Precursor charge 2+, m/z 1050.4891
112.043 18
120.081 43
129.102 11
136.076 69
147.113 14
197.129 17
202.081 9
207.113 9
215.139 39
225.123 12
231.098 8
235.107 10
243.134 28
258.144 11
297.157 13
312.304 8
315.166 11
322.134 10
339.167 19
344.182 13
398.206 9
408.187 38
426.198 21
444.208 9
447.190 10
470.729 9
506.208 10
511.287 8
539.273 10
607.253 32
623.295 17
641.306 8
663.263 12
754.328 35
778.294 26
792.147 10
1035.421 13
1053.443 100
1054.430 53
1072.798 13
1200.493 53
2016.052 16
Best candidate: ELNSITELFPSDFTDDEK (prob. 0.90)
Mods: none; Monoisotopic mass: 2098.9583 Da; Mass error: +2.6 ppm; Intensity explained: 62%; Bond coverage: 8 of 17; Protein: Malate dehydrogenase (TPE_1890, S6A8T0); Residues: 7-24; Neutral mass: 2098.964 Da; Order not shown by the fragments: E1-L2, N3-S4, I5-L8, P10-D12, D15-E17
Peaks accounted for:
120.08: immonium F
129.10: y1-H2O+
147.11: y1+
202.08: internal NS
215.14: a2+
225.12: b2-H2O+
231.10: internal TE
243.13: b2+
258.14: y2-H2O+
297.16: internal LNS-H2O
315.17: internal LNS
339.17: b3-H2O+
344.18: internal ITE
426.20: b4-H2O+
444.21: b4+
447.19: internal FPSD
506.21: y4+
539.27: b5-H2O+
607.25: y5+
641.31: b6-NH3+
663.26: internal PSDFTD
754.33: y6+
1035.42: y9-H2O+
1053.44: y9+
1200.49: y10+

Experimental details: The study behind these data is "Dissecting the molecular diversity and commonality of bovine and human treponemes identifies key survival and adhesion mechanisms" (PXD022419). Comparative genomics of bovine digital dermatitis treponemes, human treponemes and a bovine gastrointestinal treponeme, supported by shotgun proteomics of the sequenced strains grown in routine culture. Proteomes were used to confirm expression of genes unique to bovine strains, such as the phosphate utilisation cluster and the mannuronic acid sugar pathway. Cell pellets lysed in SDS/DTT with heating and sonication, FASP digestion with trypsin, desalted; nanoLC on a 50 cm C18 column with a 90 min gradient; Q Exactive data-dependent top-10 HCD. Recorded for this sample: organism: Treponema pedis; material: cell pellet. Digestion protease: trypsin. MS instrument: Q Exactive.